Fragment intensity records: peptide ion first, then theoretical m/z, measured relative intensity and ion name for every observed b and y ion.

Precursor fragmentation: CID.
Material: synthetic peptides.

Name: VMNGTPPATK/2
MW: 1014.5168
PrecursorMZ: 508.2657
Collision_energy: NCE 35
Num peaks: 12
231.116 25 b2+
248.160 2 y2+
345.159 10 b3+
393.211 6 y8++
402.181 4 b4+
416.250 4 y4+
458.731 10 y9++
513.303 15 y5+
614.351 12 y6+
671.372 23 y7+
768.371 6 b8+
785.415 100 y8+

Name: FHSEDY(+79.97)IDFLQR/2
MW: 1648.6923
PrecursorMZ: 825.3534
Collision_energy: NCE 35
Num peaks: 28
285.135 37 b2+
303.178 4 y2+
372.167 4 b3+
416.262 9 y3+
486.679 2 b7++
501.209 6 b4+
517.739 1 y7++
563.330 43 y4+
575.252 1 y8++
616.236 14 b5+
617.726 3 b9++
639.774 2 y9++
674.268 3 b10++
678.357 18 y5+
683.290 2 y10++
738.298 4 b11++
751.819 21 y11++
791.441 14 y6+
859.266 8 b6+
972.350 11 b7+
1034.471 25 y7+
1087.377 28 b8+
1149.498 20 y8+
1234.445 11 b9+
1278.540 7 y9+
1347.529 25 b10+
1365.572 100 y10+
1475.588 4 b11+

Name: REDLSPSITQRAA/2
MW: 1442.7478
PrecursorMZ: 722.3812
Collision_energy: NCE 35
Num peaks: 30
286.151 6 b2+
317.193 2 y3+
330.195 2 y6++
393.193 2 b7++
401.178 67 b3+
422.238 3 y8++
445.252 3 y4+
449.735 1 b8++
500.259 3 b9++
514.262 8 b4+
522.296 2 y10++
546.299 3 y5+
564.288 3 b10++
579.809 3 y11++
601.294 18 b5+
642.339 56 b11++
644.331 6 y12++
659.383 5 y6+
677.857 46 b12++
698.347 1 b6+
746.416 1 y7+
785.379 7 b7+
843.468 17 y8+
898.463 16 b8+
930.500 15 y9+
999.511 8 b9+
1043.584 100 y10+
1127.569 8 b10+
1158.611 11 y11+
1287.654 8 y12+

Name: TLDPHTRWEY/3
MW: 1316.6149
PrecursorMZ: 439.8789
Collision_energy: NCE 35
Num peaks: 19
182.081 43 y1+
215.139 11 b2+
282.642 1 b5++
311.124 7 y2+
327.156 16 y4++
330.166 37 b3+
333.166 2 b6++
377.680 1 y5++
411.217 3 b7++
427.219 20 b4+
446.209 8 y6++
494.735 100 y7++
497.203 33 y3+
552.249 33 y8++
564.278 2 b5+
568.778 42 b9++
608.791 7 y9++
665.325 2 b6+
754.352 2 y5+

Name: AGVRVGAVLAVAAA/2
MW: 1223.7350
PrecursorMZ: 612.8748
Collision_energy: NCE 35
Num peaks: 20
232.129 2 y3+
331.198 1 y4+
384.235 1 b4+
402.235 2 y5+
412.261 1 b9++
447.780 6 b10++
483.304 9 b5+
497.314 19 b11++
499.311 2 y11++
515.319 3 y6+
532.832 72 b12++
540.325 2 b6+
548.846 2 y12++
568.351 100 b13++
577.356 6 y13++
710.431 3 b8+
823.515 4 b9+
894.552 6 b10+
993.620 9 b11+
1064.657 2 b12+

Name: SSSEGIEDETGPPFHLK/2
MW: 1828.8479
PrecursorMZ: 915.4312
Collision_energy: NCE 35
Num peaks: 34
391.146 1 b4+
397.256 9 y3+
448.167 2 b5+
544.324 5 y4+
561.251 6 b6+
570.788 1 y10++
635.309 2 y11++
641.377 10 y5+
690.294 4 b7+
691.851 4 y12++
720.362 35 y13++
738.430 77 y6+
784.883 14 y14++
785.836 3 b15++
795.451 75 y7+
805.321 12 b8+
828.399 33 y15++
842.378 5 b16++
871.915 5 y16++
896.499 48 y8+
934.364 4 b9+
1025.542 43 y9+
1035.411 8 b10+
1092.433 11 b11+
1140.568 61 y10+
1189.485 2 b12+
1269.611 100 y11+
1382.695 10 y12+
1433.607 6 b14+
1439.717 19 y13+
1568.759 2 y14+
1570.666 16 b15+
1655.791 1 y15+
1683.750 11 b16+

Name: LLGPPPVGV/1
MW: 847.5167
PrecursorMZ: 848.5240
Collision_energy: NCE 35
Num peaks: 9
371.229 4 y4+
468.282 42 y5+
478.302 2 b5+
565.334 76 y6+
575.355 1 b6+
622.356 100 y7+
674.424 45 b7+
731.445 21 b8+
735.440 3 y8+

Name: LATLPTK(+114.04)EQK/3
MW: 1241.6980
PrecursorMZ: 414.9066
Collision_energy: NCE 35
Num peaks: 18
147.113 3 y1+
185.128 34 b2+
275.171 8 y2+
286.176 5 b3+
323.680 5 y4++
374.203 2 y5++
399.260 5 b4+
422.730 87 y6++
479.272 12 y7++
484.774 4 b8++
496.313 1 b5+
529.796 100 y8++
548.803 3 b9++
565.314 53 y9++
597.361 1 b6+
646.352 6 y4+
747.400 1 y5+
844.452 11 y6+

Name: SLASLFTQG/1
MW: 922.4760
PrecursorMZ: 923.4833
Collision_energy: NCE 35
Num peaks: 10
305.146 5 y3+
359.193 6 b4+
452.214 19 y4+
472.277 21 b5+
565.298 8 y5+
619.345 49 b6+
652.330 35 y6+
720.393 26 b7+
723.367 14 y7+
848.451 100 b8+

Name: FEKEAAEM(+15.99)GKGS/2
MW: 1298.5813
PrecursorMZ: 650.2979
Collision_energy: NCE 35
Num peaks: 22
277.118 12 b2+
291.166 5 y3+
348.188 12 y4+
405.213 10 b3+
476.708 5 b8++
495.223 29 y5+
512.242 100 y10++
534.256 40 b4+
569.266 50 b10++
576.764 14 y11++
597.777 55 b11++
605.293 29 b5+
624.266 19 y6+
676.330 21 b6+
695.303 36 y7+
766.340 45 y8+
805.373 31 b7+
895.383 50 y9+
952.408 21 b8+
1009.430 10 b9+
1023.478 17 y10+
1137.525 2 b10+

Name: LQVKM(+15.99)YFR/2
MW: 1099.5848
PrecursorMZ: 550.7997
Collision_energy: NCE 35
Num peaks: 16
175.119 6 y1+
242.150 57 b2+
322.187 4 y2+
341.218 20 b3+
380.694 2 y5++
430.228 35 y6++
463.744 2 b7++
469.313 4 b4+
485.251 50 y3+
494.258 18 y7++
616.349 4 b5+
632.286 40 y4+
760.381 62 y5+
779.412 3 b6+
859.449 100 y6+
926.480 7 b7+

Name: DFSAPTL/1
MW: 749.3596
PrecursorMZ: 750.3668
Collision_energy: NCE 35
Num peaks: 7
233.150 3 y2+
330.202 100 y3+
401.239 8 y4+
421.172 4 b4+
488.271 7 y5+
518.225 5 b5+
619.272 20 b6+

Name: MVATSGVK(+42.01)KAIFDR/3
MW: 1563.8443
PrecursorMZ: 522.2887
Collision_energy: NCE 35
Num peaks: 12
231.116 9 b2+
302.153 2 b3+
437.214 3 y3+
472.765 1 b9++
508.284 2 b10++
538.317 2 y9++
550.298 2 y4+
564.826 2 b11++
581.833 4 y10++
632.356 8 y11++
667.875 100 y12++
717.409 14 y13++